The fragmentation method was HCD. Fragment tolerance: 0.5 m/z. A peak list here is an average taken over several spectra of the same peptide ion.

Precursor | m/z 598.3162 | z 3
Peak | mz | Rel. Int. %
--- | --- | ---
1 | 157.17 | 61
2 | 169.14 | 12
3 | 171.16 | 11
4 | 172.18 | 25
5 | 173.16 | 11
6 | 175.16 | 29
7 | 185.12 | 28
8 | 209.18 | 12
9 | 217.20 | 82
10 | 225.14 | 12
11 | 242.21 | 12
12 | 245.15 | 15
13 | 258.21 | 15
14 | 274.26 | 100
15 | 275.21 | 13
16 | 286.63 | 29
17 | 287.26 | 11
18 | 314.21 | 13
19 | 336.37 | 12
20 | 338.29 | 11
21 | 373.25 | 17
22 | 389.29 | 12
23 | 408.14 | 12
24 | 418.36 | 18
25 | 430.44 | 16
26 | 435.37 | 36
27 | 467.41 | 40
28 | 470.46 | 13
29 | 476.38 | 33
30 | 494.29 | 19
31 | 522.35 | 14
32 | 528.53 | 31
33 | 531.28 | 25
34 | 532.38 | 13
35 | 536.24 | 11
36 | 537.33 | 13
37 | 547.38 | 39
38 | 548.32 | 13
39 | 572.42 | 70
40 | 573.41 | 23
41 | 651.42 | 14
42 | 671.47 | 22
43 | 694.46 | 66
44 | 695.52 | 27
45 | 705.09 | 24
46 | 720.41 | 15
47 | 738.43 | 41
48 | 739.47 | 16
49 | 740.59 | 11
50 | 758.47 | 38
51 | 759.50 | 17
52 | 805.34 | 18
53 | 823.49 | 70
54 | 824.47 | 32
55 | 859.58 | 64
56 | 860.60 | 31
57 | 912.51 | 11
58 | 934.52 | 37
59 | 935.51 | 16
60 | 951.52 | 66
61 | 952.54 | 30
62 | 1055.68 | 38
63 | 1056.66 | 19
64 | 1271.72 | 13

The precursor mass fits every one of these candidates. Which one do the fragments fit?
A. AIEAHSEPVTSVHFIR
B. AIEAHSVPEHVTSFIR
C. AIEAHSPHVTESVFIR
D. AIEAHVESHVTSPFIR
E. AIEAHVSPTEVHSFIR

A fits best. For the b and y ions, the match counts are 22 for A, 15 for B, 9 for C, 12 for D and 11 for E.

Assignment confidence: 0.99
Fragment matches:
157.17  a2+ or y1-H2O+
175.16  y1+
185.12  b2+
314.21  b3+
336.37  y5++
418.36  b8++ or y3-NH3+
430.44  y7++
435.37  y3+
470.46  y12+++
494.29  y13+++ or a5+
522.35  b5+
528.53  y9++
537.33  y14+++
572.42  y4+
573.41  y4+ isotope
671.47  y5+
705.09  y12++
720.41  b7-H2O+
738.43  b7+
739.47  b7+ isotope
758.47  y6+
759.50  y6+ isotope
805.34  y14++
859.58  y7+
860.60  y7+ isotope
934.52  b9+
935.51  b9+ isotope
1055.68  y9+
1056.66  y9+ isotope
1271.72  y11+